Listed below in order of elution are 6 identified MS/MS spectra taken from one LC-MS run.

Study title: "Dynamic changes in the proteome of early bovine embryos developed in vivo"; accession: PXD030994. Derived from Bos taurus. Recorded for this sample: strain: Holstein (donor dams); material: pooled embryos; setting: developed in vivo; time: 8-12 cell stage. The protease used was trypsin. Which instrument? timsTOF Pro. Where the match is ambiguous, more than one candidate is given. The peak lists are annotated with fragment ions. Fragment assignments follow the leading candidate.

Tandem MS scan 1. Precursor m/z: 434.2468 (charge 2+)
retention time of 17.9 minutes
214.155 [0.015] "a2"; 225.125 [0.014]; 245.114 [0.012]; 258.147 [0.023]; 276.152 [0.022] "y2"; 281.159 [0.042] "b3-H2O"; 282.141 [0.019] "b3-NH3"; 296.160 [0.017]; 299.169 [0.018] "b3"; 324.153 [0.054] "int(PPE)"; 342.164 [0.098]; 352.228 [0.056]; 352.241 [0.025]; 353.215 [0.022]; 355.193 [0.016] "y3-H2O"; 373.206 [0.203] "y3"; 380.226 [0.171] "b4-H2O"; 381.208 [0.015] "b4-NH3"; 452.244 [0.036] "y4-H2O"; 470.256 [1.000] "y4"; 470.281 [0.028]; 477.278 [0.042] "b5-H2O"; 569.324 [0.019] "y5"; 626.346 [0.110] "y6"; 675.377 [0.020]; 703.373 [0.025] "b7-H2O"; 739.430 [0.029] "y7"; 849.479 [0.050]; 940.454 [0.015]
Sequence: QLGVPPEK [0.99]

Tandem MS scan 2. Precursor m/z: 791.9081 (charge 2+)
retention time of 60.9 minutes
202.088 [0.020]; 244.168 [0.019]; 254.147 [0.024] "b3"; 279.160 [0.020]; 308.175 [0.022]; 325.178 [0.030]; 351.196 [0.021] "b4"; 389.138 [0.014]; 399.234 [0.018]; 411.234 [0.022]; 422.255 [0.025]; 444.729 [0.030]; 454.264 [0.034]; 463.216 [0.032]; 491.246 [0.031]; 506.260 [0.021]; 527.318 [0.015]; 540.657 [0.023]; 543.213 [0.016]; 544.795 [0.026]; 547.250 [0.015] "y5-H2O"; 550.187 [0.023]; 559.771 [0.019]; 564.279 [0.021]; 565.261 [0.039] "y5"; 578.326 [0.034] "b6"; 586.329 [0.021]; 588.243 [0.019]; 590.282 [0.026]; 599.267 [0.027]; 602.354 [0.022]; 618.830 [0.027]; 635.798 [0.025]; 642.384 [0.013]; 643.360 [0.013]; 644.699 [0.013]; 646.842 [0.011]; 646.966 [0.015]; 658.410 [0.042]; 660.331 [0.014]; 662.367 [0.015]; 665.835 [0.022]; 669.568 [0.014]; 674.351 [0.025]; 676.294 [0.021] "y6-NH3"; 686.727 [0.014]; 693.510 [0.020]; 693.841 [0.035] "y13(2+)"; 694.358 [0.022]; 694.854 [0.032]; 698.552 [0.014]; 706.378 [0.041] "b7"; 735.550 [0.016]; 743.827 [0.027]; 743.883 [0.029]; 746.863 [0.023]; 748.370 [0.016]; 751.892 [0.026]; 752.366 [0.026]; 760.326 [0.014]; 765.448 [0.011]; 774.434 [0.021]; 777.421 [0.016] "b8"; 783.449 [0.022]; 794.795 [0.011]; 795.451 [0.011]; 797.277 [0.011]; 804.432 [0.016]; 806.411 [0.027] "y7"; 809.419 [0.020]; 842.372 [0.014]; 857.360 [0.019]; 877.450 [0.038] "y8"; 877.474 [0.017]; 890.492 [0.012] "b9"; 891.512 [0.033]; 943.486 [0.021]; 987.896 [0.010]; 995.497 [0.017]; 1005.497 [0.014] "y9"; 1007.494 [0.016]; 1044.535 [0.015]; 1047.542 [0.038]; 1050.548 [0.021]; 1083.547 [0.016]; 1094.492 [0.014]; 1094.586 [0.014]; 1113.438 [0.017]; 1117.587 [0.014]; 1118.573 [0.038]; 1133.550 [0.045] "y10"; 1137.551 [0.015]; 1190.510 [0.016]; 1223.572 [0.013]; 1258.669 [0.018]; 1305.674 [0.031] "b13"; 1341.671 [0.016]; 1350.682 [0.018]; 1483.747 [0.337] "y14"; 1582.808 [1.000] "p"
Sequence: VPGPVQQALQSAEMK [0.99]

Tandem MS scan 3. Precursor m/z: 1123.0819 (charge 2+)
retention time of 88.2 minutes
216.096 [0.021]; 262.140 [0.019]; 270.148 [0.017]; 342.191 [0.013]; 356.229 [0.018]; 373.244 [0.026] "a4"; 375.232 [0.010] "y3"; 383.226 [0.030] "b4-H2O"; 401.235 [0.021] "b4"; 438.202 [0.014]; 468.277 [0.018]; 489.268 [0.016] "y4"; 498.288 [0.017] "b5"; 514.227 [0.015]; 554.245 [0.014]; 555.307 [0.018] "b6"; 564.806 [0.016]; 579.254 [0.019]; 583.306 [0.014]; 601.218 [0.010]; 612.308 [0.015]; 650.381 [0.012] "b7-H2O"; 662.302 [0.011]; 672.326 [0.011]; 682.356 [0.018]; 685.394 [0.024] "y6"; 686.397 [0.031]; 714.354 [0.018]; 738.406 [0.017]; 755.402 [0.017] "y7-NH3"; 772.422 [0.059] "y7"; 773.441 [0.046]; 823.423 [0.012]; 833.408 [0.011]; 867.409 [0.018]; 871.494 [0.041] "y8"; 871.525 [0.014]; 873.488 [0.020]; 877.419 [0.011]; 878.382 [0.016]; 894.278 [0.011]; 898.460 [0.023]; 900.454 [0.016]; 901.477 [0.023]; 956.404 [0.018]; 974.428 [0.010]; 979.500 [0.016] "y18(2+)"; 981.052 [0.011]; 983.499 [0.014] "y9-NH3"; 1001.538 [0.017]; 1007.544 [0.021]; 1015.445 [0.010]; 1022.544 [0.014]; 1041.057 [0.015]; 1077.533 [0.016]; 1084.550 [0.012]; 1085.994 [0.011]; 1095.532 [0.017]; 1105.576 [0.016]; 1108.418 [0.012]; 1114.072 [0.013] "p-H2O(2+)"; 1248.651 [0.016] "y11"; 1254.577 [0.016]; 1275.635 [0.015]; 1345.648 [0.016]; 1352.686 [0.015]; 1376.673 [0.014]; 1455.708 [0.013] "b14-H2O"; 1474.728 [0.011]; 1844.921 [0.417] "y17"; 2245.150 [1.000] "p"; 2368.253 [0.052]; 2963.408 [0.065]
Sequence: LSSIPGLDDVTFEVSPVNVTR [0.99]

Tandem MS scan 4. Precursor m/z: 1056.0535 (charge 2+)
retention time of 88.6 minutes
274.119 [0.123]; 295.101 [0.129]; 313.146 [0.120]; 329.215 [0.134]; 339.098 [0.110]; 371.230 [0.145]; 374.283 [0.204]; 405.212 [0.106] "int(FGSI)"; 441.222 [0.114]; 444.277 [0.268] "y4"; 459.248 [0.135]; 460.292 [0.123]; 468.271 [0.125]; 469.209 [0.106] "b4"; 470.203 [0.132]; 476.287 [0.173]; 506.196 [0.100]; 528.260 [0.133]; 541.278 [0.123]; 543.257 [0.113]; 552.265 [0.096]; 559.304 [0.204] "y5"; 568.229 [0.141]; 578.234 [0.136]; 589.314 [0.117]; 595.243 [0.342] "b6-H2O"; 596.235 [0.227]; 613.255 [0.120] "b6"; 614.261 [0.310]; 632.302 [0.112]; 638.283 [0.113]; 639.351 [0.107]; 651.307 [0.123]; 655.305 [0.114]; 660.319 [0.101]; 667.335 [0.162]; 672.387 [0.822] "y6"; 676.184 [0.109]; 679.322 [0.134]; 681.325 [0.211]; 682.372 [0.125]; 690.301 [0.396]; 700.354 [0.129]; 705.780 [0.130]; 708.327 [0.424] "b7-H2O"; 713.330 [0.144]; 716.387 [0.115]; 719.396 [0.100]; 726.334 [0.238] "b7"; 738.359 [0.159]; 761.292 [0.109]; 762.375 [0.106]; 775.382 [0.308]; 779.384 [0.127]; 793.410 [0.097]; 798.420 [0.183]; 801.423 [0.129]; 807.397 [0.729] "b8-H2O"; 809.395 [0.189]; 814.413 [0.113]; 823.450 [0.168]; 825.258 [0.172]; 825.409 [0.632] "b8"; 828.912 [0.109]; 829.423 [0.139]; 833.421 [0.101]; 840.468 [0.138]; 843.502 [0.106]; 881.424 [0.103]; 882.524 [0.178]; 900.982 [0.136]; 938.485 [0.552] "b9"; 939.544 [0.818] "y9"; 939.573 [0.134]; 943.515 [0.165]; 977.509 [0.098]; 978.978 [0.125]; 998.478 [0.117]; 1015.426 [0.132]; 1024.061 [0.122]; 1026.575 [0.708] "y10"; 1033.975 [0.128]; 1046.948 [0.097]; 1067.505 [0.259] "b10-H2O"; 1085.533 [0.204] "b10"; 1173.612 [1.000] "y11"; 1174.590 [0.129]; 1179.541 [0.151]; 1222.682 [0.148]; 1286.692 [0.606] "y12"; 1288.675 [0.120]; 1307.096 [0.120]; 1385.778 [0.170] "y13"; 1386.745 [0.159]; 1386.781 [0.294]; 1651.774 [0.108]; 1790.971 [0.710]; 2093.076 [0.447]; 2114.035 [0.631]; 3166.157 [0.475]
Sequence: ASYFGSIVLM(+15.99)SPAVIDSPLK [0.99]

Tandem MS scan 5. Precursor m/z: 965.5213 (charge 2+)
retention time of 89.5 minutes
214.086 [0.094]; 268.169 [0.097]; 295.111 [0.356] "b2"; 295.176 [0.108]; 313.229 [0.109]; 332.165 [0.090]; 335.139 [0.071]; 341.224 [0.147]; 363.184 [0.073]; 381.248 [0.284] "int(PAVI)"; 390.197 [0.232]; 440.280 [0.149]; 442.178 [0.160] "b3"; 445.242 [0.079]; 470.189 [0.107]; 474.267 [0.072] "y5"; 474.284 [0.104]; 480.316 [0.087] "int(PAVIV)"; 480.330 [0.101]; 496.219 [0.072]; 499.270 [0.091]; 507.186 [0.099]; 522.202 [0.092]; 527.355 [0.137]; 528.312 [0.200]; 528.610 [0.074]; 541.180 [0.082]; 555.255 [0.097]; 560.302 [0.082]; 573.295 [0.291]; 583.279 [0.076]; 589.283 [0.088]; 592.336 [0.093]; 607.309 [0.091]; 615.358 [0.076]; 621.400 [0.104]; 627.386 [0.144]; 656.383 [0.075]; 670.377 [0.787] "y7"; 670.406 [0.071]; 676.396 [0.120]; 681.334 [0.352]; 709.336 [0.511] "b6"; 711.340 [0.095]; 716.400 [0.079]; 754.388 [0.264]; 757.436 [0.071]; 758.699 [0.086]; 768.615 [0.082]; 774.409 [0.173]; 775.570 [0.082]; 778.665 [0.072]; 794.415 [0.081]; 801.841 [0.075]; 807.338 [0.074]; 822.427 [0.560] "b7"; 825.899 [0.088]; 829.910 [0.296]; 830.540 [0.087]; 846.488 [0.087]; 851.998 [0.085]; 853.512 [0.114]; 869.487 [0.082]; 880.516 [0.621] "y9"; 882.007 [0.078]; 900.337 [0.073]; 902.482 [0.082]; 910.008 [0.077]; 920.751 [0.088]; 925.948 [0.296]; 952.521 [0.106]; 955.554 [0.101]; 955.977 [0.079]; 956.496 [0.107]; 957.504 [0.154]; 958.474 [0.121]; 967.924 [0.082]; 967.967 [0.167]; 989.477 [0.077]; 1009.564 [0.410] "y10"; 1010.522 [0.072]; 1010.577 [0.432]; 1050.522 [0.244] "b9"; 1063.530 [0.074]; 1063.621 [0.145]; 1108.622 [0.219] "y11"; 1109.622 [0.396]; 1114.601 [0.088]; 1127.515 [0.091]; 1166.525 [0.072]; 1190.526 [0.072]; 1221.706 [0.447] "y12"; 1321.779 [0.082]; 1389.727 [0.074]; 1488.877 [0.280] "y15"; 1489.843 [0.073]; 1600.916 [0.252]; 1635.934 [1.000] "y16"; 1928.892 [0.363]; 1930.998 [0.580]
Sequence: FM(+15.99)FPAVIVEPIPVGQAAK [0.90]

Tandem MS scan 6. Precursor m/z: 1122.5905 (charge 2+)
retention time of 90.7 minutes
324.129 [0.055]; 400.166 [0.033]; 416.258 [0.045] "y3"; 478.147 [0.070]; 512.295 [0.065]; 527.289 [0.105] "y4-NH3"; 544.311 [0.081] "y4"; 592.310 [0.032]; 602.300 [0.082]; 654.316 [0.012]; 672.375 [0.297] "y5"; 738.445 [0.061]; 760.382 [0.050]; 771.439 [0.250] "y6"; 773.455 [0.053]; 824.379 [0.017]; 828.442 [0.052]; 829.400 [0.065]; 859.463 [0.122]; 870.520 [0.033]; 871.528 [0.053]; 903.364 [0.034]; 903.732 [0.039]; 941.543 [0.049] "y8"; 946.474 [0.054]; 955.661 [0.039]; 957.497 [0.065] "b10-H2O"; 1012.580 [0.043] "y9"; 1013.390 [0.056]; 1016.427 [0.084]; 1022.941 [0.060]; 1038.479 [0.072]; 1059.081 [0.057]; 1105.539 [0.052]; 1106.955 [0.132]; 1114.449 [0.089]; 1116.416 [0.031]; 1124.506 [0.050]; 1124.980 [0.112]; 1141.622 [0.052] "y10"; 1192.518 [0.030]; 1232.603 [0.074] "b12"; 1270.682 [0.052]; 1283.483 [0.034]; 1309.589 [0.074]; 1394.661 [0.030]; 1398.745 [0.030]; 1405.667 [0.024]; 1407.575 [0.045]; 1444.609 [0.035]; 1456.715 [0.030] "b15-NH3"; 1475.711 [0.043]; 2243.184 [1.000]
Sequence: GAGSSIFILEQEAAVVQQIQR [0.90]